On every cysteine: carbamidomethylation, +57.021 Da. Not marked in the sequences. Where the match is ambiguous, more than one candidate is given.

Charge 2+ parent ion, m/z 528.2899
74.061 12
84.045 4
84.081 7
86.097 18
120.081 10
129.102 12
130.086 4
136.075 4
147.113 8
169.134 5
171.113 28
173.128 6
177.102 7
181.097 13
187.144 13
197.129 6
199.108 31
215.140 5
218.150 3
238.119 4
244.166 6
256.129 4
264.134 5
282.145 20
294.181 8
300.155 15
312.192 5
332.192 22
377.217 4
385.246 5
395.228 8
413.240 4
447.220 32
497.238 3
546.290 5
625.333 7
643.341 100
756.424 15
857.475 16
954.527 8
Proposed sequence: TPTLPVN(deam)GGAK - 0.99
Mods: deamidation on N7
Formula: C46H78N12O16
Theoretical neutral mass: 1054.5659 Da
Share of listed intensity explained: 88%
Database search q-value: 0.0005
Observed mass: 1054.565 Da
Ion assignments: 74.061 is a_1, 84.081 is Imm-K-NH3, 86.097 is Imm-L/I, 129.102 is y_1-H2O, 130.086 is y_1-NH3, 147.113 is y_1, 169.134 is int. PV-CO, 171.113 is a_2, 181.097 is b_2-H2O, 187.144 is int. TL-CO, 197.129 is int. PV, 199.108 is b_2, 215.140 is int. TL, 218.150 is y_2, 282.145 is b_3-H2O, 294.181 is int. PTL-H2O, 300.155 is b_3, 312.192 is int. PTL, 332.192 is y_4, 385.246 is a_4, 395.228 is b_4-H2O, 413.240 is b_4, 447.220 is y_5, 497.238 is int. PVN(deam)GGA, 546.290 is y_6, 643.341 is y_7, 756.424 is y_8, 857.475 is y_9, 954.527 is y_10

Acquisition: Species: Verticillium dahliae JR2. Experimental condition: strain: JR2; material: mycelium; medium: simulated xylem medium; time: 2 days; extract: GFP pull-down eluate. The proteins had been digested by trypsin. Note that the instrument was Q Exactive HF. Fragment peaks have been charge-reduced to 1+ wherever their charge could be determined.